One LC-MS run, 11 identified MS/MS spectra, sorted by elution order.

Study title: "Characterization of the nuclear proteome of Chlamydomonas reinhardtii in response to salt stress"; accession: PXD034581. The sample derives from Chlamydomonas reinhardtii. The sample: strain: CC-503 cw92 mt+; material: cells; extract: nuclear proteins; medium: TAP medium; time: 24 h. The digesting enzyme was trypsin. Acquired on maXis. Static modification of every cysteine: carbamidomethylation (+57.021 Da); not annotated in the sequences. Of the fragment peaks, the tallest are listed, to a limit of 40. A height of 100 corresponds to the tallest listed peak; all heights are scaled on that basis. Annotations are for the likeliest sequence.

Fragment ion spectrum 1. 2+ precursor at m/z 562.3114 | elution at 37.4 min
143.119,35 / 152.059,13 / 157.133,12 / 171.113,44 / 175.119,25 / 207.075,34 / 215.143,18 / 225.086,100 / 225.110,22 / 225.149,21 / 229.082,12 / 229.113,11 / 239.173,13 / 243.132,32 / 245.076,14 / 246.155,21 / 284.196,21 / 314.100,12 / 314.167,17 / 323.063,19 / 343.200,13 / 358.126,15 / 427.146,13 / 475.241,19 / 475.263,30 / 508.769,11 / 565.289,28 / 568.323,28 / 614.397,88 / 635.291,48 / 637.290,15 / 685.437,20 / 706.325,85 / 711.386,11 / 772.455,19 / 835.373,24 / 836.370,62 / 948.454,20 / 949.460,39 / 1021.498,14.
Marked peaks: 175.119 (y1); 246.155 (y2); 343.200 (b3); 568.323 (y6)
Hits:
1) QLTAAAPAGPAR [fairly high]
PTMs: none
Protein's organism: Chlamydomonas reinhardtii
Measured neutral mass: 1122.608 Da
Order taken from the database: Q1-T3, P7-P10

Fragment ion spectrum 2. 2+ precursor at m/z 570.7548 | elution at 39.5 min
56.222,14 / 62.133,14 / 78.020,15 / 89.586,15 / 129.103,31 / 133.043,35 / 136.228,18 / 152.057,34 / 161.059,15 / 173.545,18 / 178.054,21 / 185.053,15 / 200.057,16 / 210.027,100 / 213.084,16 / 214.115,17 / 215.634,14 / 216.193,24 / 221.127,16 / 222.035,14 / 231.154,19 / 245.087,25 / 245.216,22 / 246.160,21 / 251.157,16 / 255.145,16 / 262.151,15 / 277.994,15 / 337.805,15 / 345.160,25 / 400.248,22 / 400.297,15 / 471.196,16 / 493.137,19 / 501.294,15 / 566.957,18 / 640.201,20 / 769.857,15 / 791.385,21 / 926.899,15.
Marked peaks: 251.157 (b5^2); 400.248 (b4); 493.137 (y4); 501.294 (b5); 640.201 (y5)
Hits:
1) ATKVTFDDDE [fairly high]
PTMs: none
Protein's organism: Chlamydomonas reinhardtii
Measured neutral mass: 1139.495 Da
Order taken from the database: A1-V4, D7-E10

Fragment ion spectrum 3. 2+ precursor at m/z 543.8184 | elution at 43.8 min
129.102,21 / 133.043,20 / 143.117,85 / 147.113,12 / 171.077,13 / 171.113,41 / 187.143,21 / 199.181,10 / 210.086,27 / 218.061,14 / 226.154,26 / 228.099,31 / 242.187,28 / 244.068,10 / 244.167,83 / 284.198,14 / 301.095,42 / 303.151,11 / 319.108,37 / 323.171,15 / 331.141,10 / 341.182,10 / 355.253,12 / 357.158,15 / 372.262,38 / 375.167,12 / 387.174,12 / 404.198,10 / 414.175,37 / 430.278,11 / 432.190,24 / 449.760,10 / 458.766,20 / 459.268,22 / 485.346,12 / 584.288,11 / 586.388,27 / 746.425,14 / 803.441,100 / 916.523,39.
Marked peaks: 129.102 (y1-H2O); 133.043 (immonium C(cam)); 143.117 (a2); 147.113 (y1); 171.113 (b2); 218.061 (int GC); 226.154 (y2-H2O); 242.187 (int IK); 244.167 (y2); 284.198 (b3); 301.095 (int GCT-H2O); 319.108 (int GCT); 372.262 (y3); 432.190 (int LGCT); 449.760 (y8-H2O^2); 458.766 (y8^2); 459.268 (y8^2+i); 485.346 (y4); 584.288 (b6-H2O); 586.388 (y5); 746.425 (y6); 803.441 (y7); 916.523 (y8)
Hits:
1) GLLGCTIKPK [high]
PTMs: only the fixed ones
Protein's organism: Chlamydomonas reinhardtii
Measured neutral mass: 1085.622 Da
Order taken from the database: G1-L2

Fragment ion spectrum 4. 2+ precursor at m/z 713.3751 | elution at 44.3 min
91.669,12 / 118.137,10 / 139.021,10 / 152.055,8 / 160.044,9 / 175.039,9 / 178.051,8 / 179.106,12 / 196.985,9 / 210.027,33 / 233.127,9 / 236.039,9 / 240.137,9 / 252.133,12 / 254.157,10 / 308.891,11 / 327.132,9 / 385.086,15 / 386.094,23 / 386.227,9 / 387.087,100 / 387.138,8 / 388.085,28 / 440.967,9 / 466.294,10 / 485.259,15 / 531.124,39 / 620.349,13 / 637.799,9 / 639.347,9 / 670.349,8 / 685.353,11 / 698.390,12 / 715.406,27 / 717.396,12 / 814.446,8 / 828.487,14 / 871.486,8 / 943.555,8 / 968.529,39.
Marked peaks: 327.132 (b4-H2O); 620.349 (y6); 717.396 (y7); 814.446 (y8); 871.486 (y9); 968.529 (y10)
Hits:
1) AEGSLPGPPPGPPPR [fairly high]
PTMs: none
Protein's organism: Chlamydomonas reinhardtii
Measured neutral mass: 1424.736 Da
Order taken from the database: A1-L5, P10-R15

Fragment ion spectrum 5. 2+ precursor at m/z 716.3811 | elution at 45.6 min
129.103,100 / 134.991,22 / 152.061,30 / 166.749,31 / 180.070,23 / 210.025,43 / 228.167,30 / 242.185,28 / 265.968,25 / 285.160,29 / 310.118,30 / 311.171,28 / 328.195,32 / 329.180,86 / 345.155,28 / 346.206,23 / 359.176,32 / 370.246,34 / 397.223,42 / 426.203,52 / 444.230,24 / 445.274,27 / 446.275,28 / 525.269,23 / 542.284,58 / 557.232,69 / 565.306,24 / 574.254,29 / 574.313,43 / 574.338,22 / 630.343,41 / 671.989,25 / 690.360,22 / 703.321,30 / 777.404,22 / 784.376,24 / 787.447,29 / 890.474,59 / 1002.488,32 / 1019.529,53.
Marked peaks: 129.103 (y1-H2O); 328.195 (y3-H2O); 329.180 (y3-NH3); 345.155 (int NMV); 346.206 (y3); 445.274 (y4); 525.269 (b5-NH3); 542.284 (b5); 565.306 (y10-NH3^2); 690.360 (y6); 890.474 (y8)
Hits:
1) GDLKQSLNMVQAK [fairly high]
PTMs: none
Protein's organism: Chlamydomonas reinhardtii
Measured neutral mass: 1430.748 Da
Order taken from the database: G1-Q5, S6-L7, N8-M9, Q11-K13

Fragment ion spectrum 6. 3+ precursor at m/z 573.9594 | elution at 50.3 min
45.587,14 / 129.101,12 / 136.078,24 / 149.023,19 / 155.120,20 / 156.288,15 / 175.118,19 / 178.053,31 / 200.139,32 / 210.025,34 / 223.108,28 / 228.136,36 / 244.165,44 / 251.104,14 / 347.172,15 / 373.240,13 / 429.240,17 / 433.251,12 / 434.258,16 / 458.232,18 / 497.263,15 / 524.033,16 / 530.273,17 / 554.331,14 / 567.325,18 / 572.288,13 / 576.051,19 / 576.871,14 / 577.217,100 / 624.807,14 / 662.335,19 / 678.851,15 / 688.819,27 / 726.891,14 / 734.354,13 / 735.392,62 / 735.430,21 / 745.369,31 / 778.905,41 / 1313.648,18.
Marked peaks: 129.101 (y1-H2O); 136.078 (immonium Y); 223.108 (a2); 244.165 (y2); 251.104 (b2); 429.240 (y5); 530.273 (b9^2); 572.288 (b10-NH3^2); 678.851 (y13^2); 726.891 (y14-NH3^2); 735.392 (y14^2); 778.905 (y15^2)
Hits:
1) YSIERLPEATMGGAPK [fairly high]
PTMs: none
Protein's organism: Chlamydomonas reinhardtii
Measured neutral mass: 1718.856 Da
Order taken from the database: E4-A9, T10-M11, G12-A14, P15-K16

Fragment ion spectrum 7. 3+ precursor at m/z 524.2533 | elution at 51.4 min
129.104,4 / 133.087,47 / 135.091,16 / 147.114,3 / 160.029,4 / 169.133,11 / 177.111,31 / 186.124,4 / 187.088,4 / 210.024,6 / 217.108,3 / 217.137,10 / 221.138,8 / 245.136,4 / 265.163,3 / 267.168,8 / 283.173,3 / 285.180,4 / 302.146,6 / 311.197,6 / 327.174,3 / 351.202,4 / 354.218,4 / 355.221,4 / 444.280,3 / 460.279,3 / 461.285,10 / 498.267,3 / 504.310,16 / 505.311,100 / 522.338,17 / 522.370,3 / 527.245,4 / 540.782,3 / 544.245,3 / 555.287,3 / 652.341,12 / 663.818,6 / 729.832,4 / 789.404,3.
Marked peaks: 147.114 (y1); 186.124 (y2-H2O); 217.137 (a2); 245.136 (b2); 351.202 (y3); 498.267 (y4); 540.782 (y9^2); 555.287 (y5); 652.341 (y6); 663.818 (y11^2); 789.404 (y7)
Hits:
1) IMMDKYHPGFFGK [fairly high]
PTMs: none
Protein's organism: Chlamydomonas reinhardtii
Measured neutral mass: 1569.738 Da
Order taken from the database: I1-M2, M3-D4, K5-Y6, F11-G12

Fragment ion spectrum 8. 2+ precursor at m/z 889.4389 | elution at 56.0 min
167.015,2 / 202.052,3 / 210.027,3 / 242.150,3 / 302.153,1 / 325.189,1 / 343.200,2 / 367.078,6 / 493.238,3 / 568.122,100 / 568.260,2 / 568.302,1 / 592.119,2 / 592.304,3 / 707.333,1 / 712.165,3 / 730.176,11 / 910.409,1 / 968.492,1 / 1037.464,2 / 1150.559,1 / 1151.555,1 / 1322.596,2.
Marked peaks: 242.150 (b2); 325.189 (b3-H2O); 343.200 (b3); 493.238 (y5); 592.304 (y6); 707.333 (y7); 1037.464 (y10); 1150.559 (y11); 1151.555 (y11+i); 1322.596 (y13)
Hits:
1) LQTIGDLQAMDVSSSGR [fairly high]
PTMs: none
Protein's organism: Chlamydomonas reinhardtii
Measured neutral mass: 1776.863 Da
Order taken from the database: L1-Q2, G5-D6, Q8-M10, S13-R17

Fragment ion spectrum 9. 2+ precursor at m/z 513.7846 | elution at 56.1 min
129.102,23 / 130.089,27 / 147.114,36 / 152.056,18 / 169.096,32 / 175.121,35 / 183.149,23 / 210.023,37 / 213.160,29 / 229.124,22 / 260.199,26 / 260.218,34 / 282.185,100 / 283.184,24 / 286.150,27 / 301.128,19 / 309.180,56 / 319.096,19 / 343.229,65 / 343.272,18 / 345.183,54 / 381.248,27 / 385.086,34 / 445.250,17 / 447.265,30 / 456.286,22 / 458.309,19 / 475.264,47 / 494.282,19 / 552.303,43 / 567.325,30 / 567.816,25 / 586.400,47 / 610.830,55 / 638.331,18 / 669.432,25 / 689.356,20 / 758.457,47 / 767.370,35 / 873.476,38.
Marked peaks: 129.102 (y1-H2O); 147.114 (y1); 260.199 (y2); 345.183 (y5^2); 475.264 (b4); 552.303 (y4); 638.331 (b5); 689.356 (y5); 767.370 (b6)
Hits:
1) [-17.0265]-QLLHYEIK [high]
PTMs: cyclisation to pyroglutamate on the N-terminus
Protein's organism: Chlamydomonas reinhardtii
Measured neutral mass: 1025.555 Da
Order taken from the database: Q1-L3

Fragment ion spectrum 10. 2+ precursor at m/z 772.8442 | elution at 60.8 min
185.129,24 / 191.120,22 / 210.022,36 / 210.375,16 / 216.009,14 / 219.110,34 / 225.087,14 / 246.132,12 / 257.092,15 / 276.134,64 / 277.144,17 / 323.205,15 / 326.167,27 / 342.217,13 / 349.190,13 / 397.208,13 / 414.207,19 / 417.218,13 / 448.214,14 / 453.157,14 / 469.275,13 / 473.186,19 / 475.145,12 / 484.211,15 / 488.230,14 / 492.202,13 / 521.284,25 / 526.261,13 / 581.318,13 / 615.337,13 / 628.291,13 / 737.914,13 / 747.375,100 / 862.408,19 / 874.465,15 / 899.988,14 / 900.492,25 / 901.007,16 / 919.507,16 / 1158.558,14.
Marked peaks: 191.120 (a2); 219.110 (b2); 276.134 (b3); 521.284 (y4); 747.375 (y6); 862.408 (y7)
Hits:
1) FAGMFEDPEFQAR [fairly high]
PTMs: none
Protein's organism: Chlamydomonas reinhardtii
Measured neutral mass: 1543.674 Da
Order taken from the database: F1-A2, M4-E6, P8-E9, F10-R13

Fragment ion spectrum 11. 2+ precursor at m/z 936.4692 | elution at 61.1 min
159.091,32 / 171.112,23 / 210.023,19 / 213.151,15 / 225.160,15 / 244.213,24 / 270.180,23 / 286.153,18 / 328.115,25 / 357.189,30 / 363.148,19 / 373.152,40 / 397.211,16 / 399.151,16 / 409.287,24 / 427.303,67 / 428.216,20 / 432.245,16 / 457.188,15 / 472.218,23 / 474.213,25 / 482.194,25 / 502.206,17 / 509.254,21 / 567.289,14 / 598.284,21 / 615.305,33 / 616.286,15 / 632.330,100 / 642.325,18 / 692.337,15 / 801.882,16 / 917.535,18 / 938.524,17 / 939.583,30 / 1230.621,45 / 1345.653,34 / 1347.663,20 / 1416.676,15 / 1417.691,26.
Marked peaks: 159.091 (immonium W); 171.112 (b2); 270.180 (b3); 328.115 (int DPD); 357.189 (int AVW); 373.152 (int WAD); 399.151 (int ADPD); 432.245 (y4); 472.218 (int VWAD); 567.289 (y11^2); 642.325 (b6); 801.882 (y15^2); 1230.621 (y12); 1345.653 (y13); 1416.676 (y14)
Hits:
1) VAVWADPDDATLSVDVAK [fairly high]
PTMs: none
Protein's organism: Chlamydomonas reinhardtii
Measured neutral mass: 1870.924 Da
Order taken from the database: V1-A2, D8-V14, D15-K18